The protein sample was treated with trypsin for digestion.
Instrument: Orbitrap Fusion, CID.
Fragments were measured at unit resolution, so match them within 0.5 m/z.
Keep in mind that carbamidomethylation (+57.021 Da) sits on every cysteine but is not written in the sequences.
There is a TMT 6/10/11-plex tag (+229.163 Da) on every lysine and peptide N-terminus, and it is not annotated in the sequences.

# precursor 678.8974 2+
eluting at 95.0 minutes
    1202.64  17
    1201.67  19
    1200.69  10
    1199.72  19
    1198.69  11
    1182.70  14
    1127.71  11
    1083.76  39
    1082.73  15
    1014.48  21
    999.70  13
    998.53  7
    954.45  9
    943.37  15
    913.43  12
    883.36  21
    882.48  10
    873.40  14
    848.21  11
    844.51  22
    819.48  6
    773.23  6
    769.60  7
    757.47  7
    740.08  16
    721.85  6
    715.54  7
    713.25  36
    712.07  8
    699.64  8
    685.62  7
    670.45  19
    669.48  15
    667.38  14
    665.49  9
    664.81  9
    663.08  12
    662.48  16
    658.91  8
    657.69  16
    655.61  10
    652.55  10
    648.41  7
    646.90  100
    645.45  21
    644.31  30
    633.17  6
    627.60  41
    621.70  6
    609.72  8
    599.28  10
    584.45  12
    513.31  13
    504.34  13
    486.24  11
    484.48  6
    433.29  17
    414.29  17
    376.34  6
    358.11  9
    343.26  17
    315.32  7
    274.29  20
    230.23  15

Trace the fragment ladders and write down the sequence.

From precursor m/z 678.8974 and charge 2+, the neutral mass comes to 1355.780 Da.

y series, reading in from the C-terminus, initial value water plus a proton (19.018):
y? 484.48: +465.46 = a stretch that the mass alone does not identify
y? 644.31: +159.83 = C(+57.02)
y? 773.23: +128.92 = E
y? 844.51: +71.28 = A
y? 943.37: +98.86 = V
y? 1014.48: +71.11 = A
Intact peptide (MH+) less the final y ion: 342.31 = L/I with the terminal +229.16

Reading from the N-terminal end, the b series starts at a proton (1.007):
b1 343.26: +342.25 = L/I with the terminal +229.16
b2 414.29: +71.03 = A
b3 513.31: +99.02 = V
b4 584.45: +71.14 = A
b5 713.25: +128.80 = E
b6 873.40: +160.15 = C(+57.02)
b? 1182.70: +309.30 = a stretch that the mass alone does not identify
Beyond the last b ion, up to the whole peptide (MH+, less water): 156.08 = R

Partial sequence: LAVAEC<gap 309.30>R. Any L could be I.

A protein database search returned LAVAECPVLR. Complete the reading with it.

309.30 = PVL (calculated 309.205)
Total: 1355.780 Da calculated, 1355.780 Da from the precursor.

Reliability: 99%
Peak annotations: a1+ at 315.32, b1+ at 343.26, b2+ at 414.29, y4+ at 484.48, b3+ at 513.31, b4+ at 584.45, y5+ at 644.31, b5+ at 713.25, y6+ at 773.23, y7+ at 844.51, b6+ at 873.40, y8+ at 943.37, y9+ at 1014.48, b9+ at 1182.70